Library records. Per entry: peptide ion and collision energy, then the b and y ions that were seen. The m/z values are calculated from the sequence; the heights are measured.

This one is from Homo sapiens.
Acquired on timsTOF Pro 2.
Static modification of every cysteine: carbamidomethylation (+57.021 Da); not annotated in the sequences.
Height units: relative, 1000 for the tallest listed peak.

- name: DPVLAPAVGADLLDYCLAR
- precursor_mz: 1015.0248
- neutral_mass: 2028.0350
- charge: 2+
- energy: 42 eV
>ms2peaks
[312.155,407] "b_3"
[425.239,711] "b_4"
[496.277,1000] "b_5"
[519.271,489] "y_4"
[664.366,304] "b_7"
[682.334,355] "y_5"
[763.435,563] "b_8"
[797.361,163] "y_6"
[820.456,141] "b_9"
[891.493,481] "b_10"
[1006.520,215] "b_11"
[1023.529,526] "y_8"
[1209.593,67] "y_10"
[1232.688,67] "b_13"
[1266.615,629] "y_11"
[1533.773,222] "y_14"
[1604.810,481] "y_15"

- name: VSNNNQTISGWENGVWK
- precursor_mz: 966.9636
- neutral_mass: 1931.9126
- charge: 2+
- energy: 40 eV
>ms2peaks
[333.192,696] "y_2"
[489.282,671] "y_4"
[529.237,557] "b_5"
[603.325,633] "y_5"
[657.295,532] "b_6"
[732.367,797] "y_6"
[758.343,949] "b_7"
[871.427,1000] "b_8"
[918.447,316] "y_7"
[958.459,785] "b_9"
[975.468,481] "y_8"
[1062.500,494] "y_9"
[1175.584,912] "y_10"
[1276.632,570] "y_11"
[1444.645,418] "b_13"
[1501.667,633] "b_14"
[1518.734,468] "y_13"

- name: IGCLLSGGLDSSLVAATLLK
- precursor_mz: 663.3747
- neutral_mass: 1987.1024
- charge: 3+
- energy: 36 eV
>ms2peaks
[331.143,475] "b_3"
[373.281,1000] "y_3"
[444.228,322] "b_4"
[474.329,554] "y_4"
[545.366,785] "y_5"
[557.312,333] "b_5"
[616.403,678] "y_6"
[644.344,181] "b_6"
[701.365,277] "b_7"
[715.471,921] "y_7"
[716.406,333] "y_15^2"
[758.387,723] "b_8"
[828.555,282] "y_8"
[915.587,254] "y_9"
[986.498,249] "b_10"
[1002.619,147] "y_10"
[1073.530,305] "b_11"
[1160.562,390] "b_12"
[1344.773,147] "y_14"

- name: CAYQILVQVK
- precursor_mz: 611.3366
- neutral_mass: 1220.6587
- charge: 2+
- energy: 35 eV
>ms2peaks
[232.075,60] "b_2"
[374.240,569] "y_3"
[395.138,523] "b_3"
[473.308,1000] "y_4"
[523.197,675] "b_4"
[586.392,66] "y_5"
[636.281,424] "b_5"
[699.476,662] "y_6"
[749.365,305] "b_6"
[827.535,391] "y_7"
[848.433,66] "b_7"
[990.598,656] "y_8"
[1061.635,60] "y_9"

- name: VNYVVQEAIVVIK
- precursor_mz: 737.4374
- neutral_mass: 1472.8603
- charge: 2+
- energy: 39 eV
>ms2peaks
[214.119,563] "b_2"
[359.265,212] "y_3"
[377.182,1000] "b_3"
[458.334,543] "y_4"
[476.250,503] "b_4"
[571.418,60] "y_5"
[575.319,344] "b_5"
[642.455,417] "y_6"
[771.497,318] "y_7"
[899.556,517] "y_8"
[903.457,371] "b_8"
[998.624,450] "y_9"
[1097.693,318] "y_10"
[1260.756,324] "y_11"

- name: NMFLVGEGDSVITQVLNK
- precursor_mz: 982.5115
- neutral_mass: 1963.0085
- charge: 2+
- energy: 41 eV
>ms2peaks
[246.091,253] "b_2"
[261.156,230] "y_2"
[374.240,104] "y_3"
[393.159,1000] "b_3"
[473.308,172] "y_4"
[506.243,597] "b_4"
[601.367,104] "y_5"
[605.312,854] "b_5"
[662.333,155] "b_6"
[702.414,367] "y_6"
[791.376,161] "b_7"
[815.499,214] "y_7"
[848.397,54] "b_8"
[914.567,33] "y_8"
[963.424,45] "b_9"
[1001.599,73] "y_9"
[1050.456,25] "b_10"
[1116.626,113] "y_10"
[1149.525,52] "b_11"
[1173.647,323] "y_11"
[1262.609,60] "b_12"
[1302.690,47] "y_12"
[1359.711,328] "y_13"
[1363.656,52] "b_13"
[1458.780,62] "y_14"
[1491.715,62] "b_14"
[1571.864,60] "y_15"